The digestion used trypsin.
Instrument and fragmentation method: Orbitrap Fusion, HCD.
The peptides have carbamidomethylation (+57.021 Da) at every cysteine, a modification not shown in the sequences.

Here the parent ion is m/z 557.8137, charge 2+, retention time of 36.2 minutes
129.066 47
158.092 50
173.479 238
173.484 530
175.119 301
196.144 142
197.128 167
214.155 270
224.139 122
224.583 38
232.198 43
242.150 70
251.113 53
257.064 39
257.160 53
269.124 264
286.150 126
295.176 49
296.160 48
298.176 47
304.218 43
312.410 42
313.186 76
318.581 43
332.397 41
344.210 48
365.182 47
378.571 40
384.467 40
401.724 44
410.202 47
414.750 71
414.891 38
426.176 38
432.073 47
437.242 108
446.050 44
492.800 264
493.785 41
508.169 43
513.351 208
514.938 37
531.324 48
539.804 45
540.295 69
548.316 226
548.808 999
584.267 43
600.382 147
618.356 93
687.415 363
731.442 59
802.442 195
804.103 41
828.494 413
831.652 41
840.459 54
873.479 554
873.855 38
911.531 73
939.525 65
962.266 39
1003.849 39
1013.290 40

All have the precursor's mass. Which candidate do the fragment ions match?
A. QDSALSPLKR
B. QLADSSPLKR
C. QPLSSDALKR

Result: B, QLADSSPLKR. Ion matches (b and y): 4 for A, 12 for B and 2 for C.

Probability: 99%
Peak labels:
y1-NH3: 158.092
y1: 175.119
a2: 214.155
b2-H2O: 224.139
b2: 242.150
b3-H2O: 295.176
b3-NH3: 296.160
SPL internal: 298.176
b3: 313.186
y6(2+): 344.210
y7(2+): 401.724
b4-H2O: 410.202
y8(2+): 437.242
y9(2+): 493.785
y4: 513.351
parent-H2O(2+): 548.808
b6-H2O: 584.267
y5: 600.382
y6: 687.415
y7: 802.442
y8: 873.479